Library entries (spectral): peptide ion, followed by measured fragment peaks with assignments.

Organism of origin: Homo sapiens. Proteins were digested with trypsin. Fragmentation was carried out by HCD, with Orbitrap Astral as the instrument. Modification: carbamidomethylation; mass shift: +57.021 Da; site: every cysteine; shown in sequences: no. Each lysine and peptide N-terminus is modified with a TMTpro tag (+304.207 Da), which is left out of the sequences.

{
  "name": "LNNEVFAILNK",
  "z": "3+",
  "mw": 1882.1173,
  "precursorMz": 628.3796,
  "mz": [120.080,159.091,174.151,191.116,199.179,215.156,219.112,228.133,230.665,245.094,247.144,248.193,266.675,305.215,315.660,323.693,339.724,371.188,379.705,388.214,388.290,397.723,423.750,437.749,451.320,478.208,480.295,506.295,511.228,532.336,548.342,564.362,565.360,576.346,589.274,606.378,618.388,624.556,637.405,646.387,678.444,688.062,728.433,751.435,773.427,775.426,805.882,808.537,810.518,846.469,862.949,874.495,942.189,951.538,1018.508,1025.578,1037.267,1038.529,1047.641,1050.567,1064.601,1072.912,1092.607,1119.666],
  "int": [92,13,7,7,13,6,15,10,8,9,9,7,11,32,8,10,7,7,19,57,9,22,6,32,35,8,10,8,6,31,8,6,68,12,6,9,7,19,7,35,58,15,8,7,8,100,11,6,16,21,9,88,11,13,6,6,19,30,8,18,9,14,14,7],
  "ann": ["immonium F","","","internal FA-CO","","","internal FA","internal LN","","","internal VF","","","whole tag","","","y3++","","","","","","","","y1","","","","","b2","y2-NH3","","y2","","","","a3","","","b3","y3","","","","","b4","","","","","","b5","","","","","","","","","a7","","b7",""]
}
ID confidence: 99%

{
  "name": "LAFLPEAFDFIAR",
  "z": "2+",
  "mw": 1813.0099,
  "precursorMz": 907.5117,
  "mz": [136.075,141.066,157.107,164.919,169.134,171.113,175.118,191.116,201.122,212.039,213.089,216.139,249.096,279.205,298.138,305.219,334.137,371.190,388.284,390.301,418.297,447.261,489.340,506.306,518.289,522.323,531.381,532.283,545.227,550.352,564.403,572.234,601.342,605.180,619.372,636.413,719.261,721.400,723.291,749.488,768.400,792.385,797.595,806.524,837.433,841.494,883.261,899.550,946.584,967.444,973.563,1052.572,1056.153,1070.558,1077.630,1092.624,1102.528,1311.538,1396.728,1445.805,1446.695,1581.848,1651.889,1802.603],
  "int": [18,14,12,19,13,9,39,10,10,14,10,11,9,11,10,41,10,9,15,31,18,11,11,100,12,21,26,9,15,22,35,10,11,16,17,12,13,9,20,20,18,15,32,18,10,9,12,45,18,12,10,13,21,43,14,18,12,9,9,11,17,17,18,14],
  "ann": ["","","y1-H2O","","","","y1","","","","","","","","internal PEA","","internal AFD","","","a1","b1","","b2","y4","","","","","","","","","","","","b3","","","","b4","y6","","","","","","","","","","","","","","","","","","y12","","","","",""]
}
ID confidence: 99%

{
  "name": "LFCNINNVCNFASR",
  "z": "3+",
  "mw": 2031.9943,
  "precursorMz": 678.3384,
  "mz": [110.071,120.080,158.091,159.092,175.119,212.065,228.134,229.092,233.190,245.124,258.052,262.153,275.080,283.188,305.215,311.135,316.161,328.162,333.187,374.717,377.667,390.304,418.297,422.146,451.320,476.767,480.256,537.376,548.281,564.366,564.411,565.367,573.782,577.275,582.388,594.298,634.387,672.658,697.401,725.396,749.307,752.779,754.329,794.414,811.446,815.510,827.002,827.037,827.160,827.450,839.440,840.424,853.396,936.046,950.409,952.528,967.444,977.421,982.202,1047.425,1064.452,1081.482,1092.453,1118.985],
  "int": [9,44,7,7,18,6,8,10,6,9,8,13,31,7,14,9,11,8,17,10,6,19,100,15,15,7,15,12,9,9,8,88,10,9,10,27,41,9,15,49,7,7,89,8,13,9,11,6,8,8,97,9,36,7,15,18,13,6,6,8,16,64,12,8],
  "ann": ["","immonium F","y1-NH3","","y1","","internal NI","internal NN","","y2-NH3","","y2","internal CN","","whole tag","","y3-NH3","internal NNV","y3","","y6++","a1","b1","internal FCN","","","y4","a2","","","","b2","","y5-NH3","","y5","","prec-NH3+++","a3","b3","","","y6","","a4","","","","","","b4","","y7","","y8-NH3","b5","y8","","","","y9-NH3","y9","",""]
}
ID confidence: 99%